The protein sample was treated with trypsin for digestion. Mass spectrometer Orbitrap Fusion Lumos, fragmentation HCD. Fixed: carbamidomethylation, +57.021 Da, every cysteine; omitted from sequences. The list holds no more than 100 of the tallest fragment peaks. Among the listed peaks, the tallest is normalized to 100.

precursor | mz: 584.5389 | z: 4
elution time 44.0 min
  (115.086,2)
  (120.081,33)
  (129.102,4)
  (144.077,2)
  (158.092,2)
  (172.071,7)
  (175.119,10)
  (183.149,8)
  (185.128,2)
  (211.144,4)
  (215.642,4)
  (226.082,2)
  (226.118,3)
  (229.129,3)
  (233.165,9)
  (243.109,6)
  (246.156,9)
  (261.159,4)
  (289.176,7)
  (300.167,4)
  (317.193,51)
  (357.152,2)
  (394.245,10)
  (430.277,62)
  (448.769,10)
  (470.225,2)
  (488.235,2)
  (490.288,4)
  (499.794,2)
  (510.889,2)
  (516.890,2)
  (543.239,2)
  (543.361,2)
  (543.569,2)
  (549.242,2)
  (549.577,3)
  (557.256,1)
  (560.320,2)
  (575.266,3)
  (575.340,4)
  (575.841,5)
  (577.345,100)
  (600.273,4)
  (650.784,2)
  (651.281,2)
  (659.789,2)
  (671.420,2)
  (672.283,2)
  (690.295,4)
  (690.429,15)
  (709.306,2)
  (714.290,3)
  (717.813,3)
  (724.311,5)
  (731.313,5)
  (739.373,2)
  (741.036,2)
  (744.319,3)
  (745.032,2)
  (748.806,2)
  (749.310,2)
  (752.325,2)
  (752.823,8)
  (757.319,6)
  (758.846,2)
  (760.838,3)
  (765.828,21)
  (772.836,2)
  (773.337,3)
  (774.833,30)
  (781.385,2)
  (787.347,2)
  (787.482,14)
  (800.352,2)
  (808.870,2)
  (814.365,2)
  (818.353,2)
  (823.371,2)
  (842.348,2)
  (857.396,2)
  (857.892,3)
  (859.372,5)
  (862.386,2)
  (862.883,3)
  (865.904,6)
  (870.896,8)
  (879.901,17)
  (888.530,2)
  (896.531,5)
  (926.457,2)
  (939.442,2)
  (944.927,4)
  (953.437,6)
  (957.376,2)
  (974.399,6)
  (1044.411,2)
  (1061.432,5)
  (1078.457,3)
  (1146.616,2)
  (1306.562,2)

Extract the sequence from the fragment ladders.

The precursor is at m/z 584.5389, its charge is 4+, and its neutral mass is 2334.126 Da.

y ladder (C-terminus first), start = water + proton (19.018):
y1 175.119: +156.101 = R
y2 246.156: +71.037 = A
y3 317.193: +71.037 = A
y4 430.277: +113.084 = L/I
y5 577.345: +147.068 = F
y6 690.429: +113.084 = L/I
y7 787.482: +97.053 = P
y8 888.530: +101.048 = T
y10 1146.616: +258.086 = perhaps E + E
Remainder from the last y ion to MH+: 1188.52 = residues left unassigned

b ions: N-terminus first, starting mass one proton (1.007):
b2 172.071: +171.064 = a gap that could be G + N
b3 243.109: +71.038 = A
b4 357.152: +114.043 = N
b6 600.273: +243.121 = a gap that could be D + K, or R + S
b7 731.313: +131.040 = M
b8 859.372: +128.059 = Q
b9 974.399: +115.027 = D
b10 1061.432: +87.033 = S

From b 1061.432, y 1146.616 and the neutral mass: 128.09 = K

Together the steps give [171.064 Da]AN[243.121 Da]MQDSK[258.086 Da]TPLFLAAR, with each open stretch written as its mass. Any L could be I.

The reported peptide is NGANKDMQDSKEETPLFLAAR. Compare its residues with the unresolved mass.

Gap 171.064 -> NG (171.064)
Gap 243.121 -> KD (243.122)
Gap 258.086 -> EE (258.085)
Its calculated mass is 2334.127 Da, and the precursor gives 2334.126.

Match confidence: almost certain
Fragment assignments:
120.08  imm. F
144.08  a2
158.09  y1-NH3
172.07  b2
175.12  y1
183.15  int(PL-CO)
185.13  int(LA)
211.14  int(PL)
215.64  y4^2+
226.08  b3-NH3
229.13  y2-NH3
233.17  int(LF-CO)
243.11  b3
246.16  y2
261.16  int(LF)
289.18  y5^2+
300.17  y3-NH3
317.19  y3
357.15  b4
394.25  y7^2+
430.28  y4
488.24  int(KEET)
516.89  b14^3+
549.24  b15^3+
549.58  b15^3+ 13C
560.32  y5-NH3
577.35  y5
600.27  b6
650.78  b12-H2O^2+
651.28  b12-H2O^2+ 13C
659.79  b12^2+
690.43  y6
714.29  b7-NH3
724.31  b13^2+
731.31  b7
741.04  y20^3+
765.83  b14-H2O^2+
774.83  b14^2+
787.48  y7
842.35  b8-NH3
859.37  b8
870.90  b16-H2O^2+
879.90  b16^2+
888.53  y8
944.93  b17-NH3^2+
953.44  b17^2+
957.38  b9-NH3
974.40  b9
1044.41  b10-NH3
1061.43  b10
1146.62  y10